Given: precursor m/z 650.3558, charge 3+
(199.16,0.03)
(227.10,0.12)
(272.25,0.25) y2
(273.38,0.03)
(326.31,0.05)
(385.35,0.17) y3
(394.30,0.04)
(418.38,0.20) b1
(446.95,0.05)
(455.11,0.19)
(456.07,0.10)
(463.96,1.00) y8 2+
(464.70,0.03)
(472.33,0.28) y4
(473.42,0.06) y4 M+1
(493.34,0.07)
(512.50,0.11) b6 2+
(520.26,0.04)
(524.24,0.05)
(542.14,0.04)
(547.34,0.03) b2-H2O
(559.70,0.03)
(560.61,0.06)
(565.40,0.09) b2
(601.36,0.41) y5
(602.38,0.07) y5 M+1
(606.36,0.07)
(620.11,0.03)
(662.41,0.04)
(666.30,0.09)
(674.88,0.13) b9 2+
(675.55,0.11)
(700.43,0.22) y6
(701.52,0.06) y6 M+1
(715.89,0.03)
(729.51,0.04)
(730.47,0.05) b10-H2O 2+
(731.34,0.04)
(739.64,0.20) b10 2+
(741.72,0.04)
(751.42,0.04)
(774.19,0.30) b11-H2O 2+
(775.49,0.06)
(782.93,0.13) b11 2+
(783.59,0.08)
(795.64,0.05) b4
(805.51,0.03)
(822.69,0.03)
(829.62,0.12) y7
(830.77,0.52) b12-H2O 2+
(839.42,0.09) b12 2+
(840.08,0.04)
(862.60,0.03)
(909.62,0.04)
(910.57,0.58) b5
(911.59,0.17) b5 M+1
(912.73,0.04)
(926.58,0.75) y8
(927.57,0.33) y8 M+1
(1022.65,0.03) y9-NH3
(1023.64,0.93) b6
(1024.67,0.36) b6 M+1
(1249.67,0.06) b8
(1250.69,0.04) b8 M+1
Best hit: [+304.2054]-IFTEDLPEVESLPR, probability 99%
Theoretical neutral mass: 1948.0460 Da
Error: -0.2 ppm
Share of listed intensity explained: 81%
Protein: VPS39 subunit of HOPS complex (Vps39, A0A0G2KA50)
Residues: 570-583
Measured neutral mass: 1948.046 Da
Stretches of unproven order: T3-E4, P13-R14

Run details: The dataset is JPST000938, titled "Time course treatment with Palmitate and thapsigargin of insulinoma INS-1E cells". Material from Rattus rattus was analysed. Experimental condition: material: INS-1E insulinoma cells; strain: INS-1E. Protease for the digest: trypsin. Spectra were acquired by CID fragmentation; the instrument was LTQ Orbitrap Velos. Fragment masses are of low resolution, good to about 0.5 m/z.